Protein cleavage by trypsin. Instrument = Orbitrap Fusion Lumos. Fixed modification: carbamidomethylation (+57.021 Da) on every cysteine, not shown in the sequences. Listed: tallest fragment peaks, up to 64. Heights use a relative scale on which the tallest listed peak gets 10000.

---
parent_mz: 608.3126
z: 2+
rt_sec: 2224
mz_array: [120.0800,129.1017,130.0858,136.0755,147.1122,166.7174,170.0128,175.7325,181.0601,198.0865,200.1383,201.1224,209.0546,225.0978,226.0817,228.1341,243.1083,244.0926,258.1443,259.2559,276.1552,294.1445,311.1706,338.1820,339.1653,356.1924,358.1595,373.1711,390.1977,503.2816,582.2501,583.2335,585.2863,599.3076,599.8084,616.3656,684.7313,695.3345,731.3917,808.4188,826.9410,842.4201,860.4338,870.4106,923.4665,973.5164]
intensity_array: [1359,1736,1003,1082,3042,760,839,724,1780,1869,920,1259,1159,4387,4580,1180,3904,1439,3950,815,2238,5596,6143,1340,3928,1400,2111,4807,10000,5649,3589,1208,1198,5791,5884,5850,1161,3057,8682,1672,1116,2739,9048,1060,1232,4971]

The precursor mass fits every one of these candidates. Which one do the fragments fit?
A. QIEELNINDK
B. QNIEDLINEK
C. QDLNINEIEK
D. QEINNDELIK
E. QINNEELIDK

(B)

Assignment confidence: 99%
Peak annotations: 147.1122 = y1, 276.1552 = y2, 390.1977 = y3, 503.2816 = y4, 616.3656 = y5, 731.3917 = y6, 860.4338 = y7, 973.5164 = y8, 243.1083 = b2, 356.1924 = b3, 129.1017 = y1-H2O, 130.0858 = y1-NH3, 258.1443 = y2-H2O, 373.1711 = y3-NH3, 842.4201 = y7-H2O, 225.0978 = b2-H2O, 226.0817 = b2-NH3, 338.1820 = b3-H2O, 339.1653 = b3-NH3, 582.2501 = b5-H2O, 583.2335 = b5-NH3, 695.3345 = b6-H2O, 808.4188 = b7-H2O, 599.3076 = prec-H2O(2+), 200.1383 = int NI-CO, 228.1341 = int NI, 244.0926 = int NE, 358.1595 = int IED, 599.8084 = prec-H2O(2+) isotope